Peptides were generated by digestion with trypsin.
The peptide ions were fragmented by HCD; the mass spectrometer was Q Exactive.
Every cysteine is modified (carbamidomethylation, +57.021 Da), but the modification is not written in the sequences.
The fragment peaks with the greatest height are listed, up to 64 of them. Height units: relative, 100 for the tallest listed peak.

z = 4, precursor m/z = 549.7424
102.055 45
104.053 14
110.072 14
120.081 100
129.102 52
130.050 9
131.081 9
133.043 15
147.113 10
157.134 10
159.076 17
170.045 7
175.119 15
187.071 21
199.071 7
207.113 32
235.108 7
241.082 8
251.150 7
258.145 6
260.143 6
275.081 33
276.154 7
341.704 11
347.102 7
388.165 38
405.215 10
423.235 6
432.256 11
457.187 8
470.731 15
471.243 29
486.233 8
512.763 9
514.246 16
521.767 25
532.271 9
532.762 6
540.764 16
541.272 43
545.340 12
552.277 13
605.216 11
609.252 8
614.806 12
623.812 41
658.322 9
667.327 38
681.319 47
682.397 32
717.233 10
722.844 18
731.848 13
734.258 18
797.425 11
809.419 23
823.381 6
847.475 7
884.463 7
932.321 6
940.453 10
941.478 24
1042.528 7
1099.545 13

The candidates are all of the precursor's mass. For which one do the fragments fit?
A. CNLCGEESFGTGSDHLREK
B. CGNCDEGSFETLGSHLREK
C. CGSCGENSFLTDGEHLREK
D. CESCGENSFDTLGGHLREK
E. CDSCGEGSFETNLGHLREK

A; CNLCGEESFGTGSDHLREK. Ion matches (b and y): 20 for A, 6 for B, 6 for C, 6 for D and 6 for E.

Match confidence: confident, 99%
Assigned peaks: imm F = 120.08; y1-H2O = 129.10; imm E = 102.06; y10-H2O 2+ = 541.27; y11 2+ = 623.81; y12 2+ = 667.33; b3 = 388.17; b2 = 275.08; int SF-CO = 207.11; y5 = 682.40; y8 2+ = 471.24; y9 2+ = 521.77; y8 = 941.48; int GE = 187.07; y13-H2O 2+ = 722.84; b6 = 734.26; int GT = 159.08; a1 = 133.04; imm H = 110.07; y13 2+ = 731.85; y10 = 1099.55; y11-H2O 2+ = 614.81; y4 = 545.34; b5 = 605.22; y3 = 432.26; y5 2+ = 341.70; y6 = 797.43; b6-NH3 = 717.23; y1 = 147.11; y9-H2O 2+ = 512.76; y12-H2O 2+ = 658.32; int GT-CO = 131.08; int SF = 235.11; int CGE = 347.10; y7 = 884.46; y2 = 276.15; y9 = 1042.53; int HL = 251.15; y2-H2O = 258.15; b8-H2O = 932.32